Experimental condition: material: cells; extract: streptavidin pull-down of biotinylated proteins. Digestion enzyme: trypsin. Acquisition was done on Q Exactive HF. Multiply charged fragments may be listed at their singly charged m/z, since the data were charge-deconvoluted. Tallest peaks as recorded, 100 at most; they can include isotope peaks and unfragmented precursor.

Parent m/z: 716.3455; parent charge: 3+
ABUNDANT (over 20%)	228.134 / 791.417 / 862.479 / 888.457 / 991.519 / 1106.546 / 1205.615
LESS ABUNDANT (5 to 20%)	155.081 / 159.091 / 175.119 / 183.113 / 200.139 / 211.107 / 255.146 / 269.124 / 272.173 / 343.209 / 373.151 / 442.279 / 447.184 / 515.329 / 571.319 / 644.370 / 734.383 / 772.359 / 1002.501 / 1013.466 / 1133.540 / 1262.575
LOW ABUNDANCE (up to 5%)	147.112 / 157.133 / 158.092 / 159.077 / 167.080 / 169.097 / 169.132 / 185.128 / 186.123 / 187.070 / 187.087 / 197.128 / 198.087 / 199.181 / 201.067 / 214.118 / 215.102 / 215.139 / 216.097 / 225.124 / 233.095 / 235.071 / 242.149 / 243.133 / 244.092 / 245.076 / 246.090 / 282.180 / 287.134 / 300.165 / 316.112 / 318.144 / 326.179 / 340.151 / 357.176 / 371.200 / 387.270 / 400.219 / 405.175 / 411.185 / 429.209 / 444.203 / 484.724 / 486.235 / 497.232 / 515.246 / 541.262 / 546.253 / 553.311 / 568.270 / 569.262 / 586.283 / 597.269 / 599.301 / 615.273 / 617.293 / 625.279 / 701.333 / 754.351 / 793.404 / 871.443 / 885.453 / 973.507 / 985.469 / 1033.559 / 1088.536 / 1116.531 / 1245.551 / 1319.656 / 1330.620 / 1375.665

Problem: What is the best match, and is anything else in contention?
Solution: ASQLDAWLEMNPGYEVAPR
Conf.: secure, 99%
Other candidates: none

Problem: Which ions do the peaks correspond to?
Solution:
  155.08 PG internal
  158.09 y1-NH3
  159.08 b2
  159.09 immonium W
  169.10 AP internal
  175.12 y1
  187.07 DA internal
  198.09 SQ-H2O internal
  215.14 LE-CO internal
  216.10 SQ internal
  225.12 LE-H2O internal
  242.15 QL internal
  243.13 LE internal
  246.09 MN internal
  255.15 y2-NH3
  269.12 b3-H2O
  272.17 y2
  287.13 b3
  318.14 PGY internal
  326.18 y3-NH3
  343.21 y3
  357.18 QLD internal
  373.15 DAW internal
  400.22 b4
  442.28 y4
  447.18 PGYE internal
  486.24 LDAW internal
  497.23 b5-H2O
  515.25 b5
  546.25 PGYEV internal
  553.31 y5-H2O
  568.27 b6-H2O
  569.26 b6-NH3
  571.32 y5
  586.28 b6
  617.29 PGYEVA internal
  734.38 y6
  754.35 b7-H2O
  772.36 b7
  885.45 b8
  888.46 y8
  985.47 y9-NH3
  1002.50 y9
  1133.54 y10
  1245.55 y11-NH3
  1262.58 y11
  1375.67 y12

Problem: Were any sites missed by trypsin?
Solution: Zero missed sites.

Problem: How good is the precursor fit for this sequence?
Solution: The calculated m/z is 716.3457, so the error is -0.3 ppm.

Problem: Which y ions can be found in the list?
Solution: y1, y2, y3, y4, y5, y6, y8, y9, y10, y11 and y12.

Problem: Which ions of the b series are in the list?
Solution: b2, b3, b4, b5, b6, b7 and b8.